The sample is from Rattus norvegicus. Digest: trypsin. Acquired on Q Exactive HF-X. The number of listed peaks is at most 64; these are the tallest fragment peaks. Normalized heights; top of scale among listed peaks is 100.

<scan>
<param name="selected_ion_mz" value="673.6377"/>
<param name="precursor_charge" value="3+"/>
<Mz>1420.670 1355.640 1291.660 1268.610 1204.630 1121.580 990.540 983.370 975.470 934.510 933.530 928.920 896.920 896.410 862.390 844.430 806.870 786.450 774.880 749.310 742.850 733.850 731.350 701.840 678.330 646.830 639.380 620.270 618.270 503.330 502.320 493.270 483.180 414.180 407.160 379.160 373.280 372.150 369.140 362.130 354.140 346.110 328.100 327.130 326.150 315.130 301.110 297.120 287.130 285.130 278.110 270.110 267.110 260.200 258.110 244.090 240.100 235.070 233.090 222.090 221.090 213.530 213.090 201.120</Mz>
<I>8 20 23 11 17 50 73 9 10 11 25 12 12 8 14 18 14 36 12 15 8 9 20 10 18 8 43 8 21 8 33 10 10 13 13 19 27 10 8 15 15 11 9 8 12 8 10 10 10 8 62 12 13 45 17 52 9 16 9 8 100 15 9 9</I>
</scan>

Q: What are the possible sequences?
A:
1. YGGEGAESM(ox)MGFFHELLK, 98%

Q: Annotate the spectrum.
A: 221.090: b2+ | 244.090: int. GGE | 258.110: int. EGA | 260.200: y2+ | 267.110: int. HE | 278.110: b3+ | 315.130: int. GEGA | 373.280: y3+ | 379.160: a4+ | 407.160: b4+ | 502.320: y4+ | 639.380: y5+ | 678.330: y11++ | 733.850: y12-H2O++ | 742.850: y12++ | 774.880: y14-CH4SO++ | 786.450: y6+ | 806.870: y14++ | 862.390: y15-H2O++ | 933.530: y7+ | 990.540: y8+ | 1121.580: y9+ | 1268.610: y10+ | 1355.640: y11+

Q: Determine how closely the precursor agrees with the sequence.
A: theoretical_mz=673.6377; error=-0.1 ppm.

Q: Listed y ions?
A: y2, y3, y4, y5, y6, y7, y8, y9, y10, y11, y12 and y14.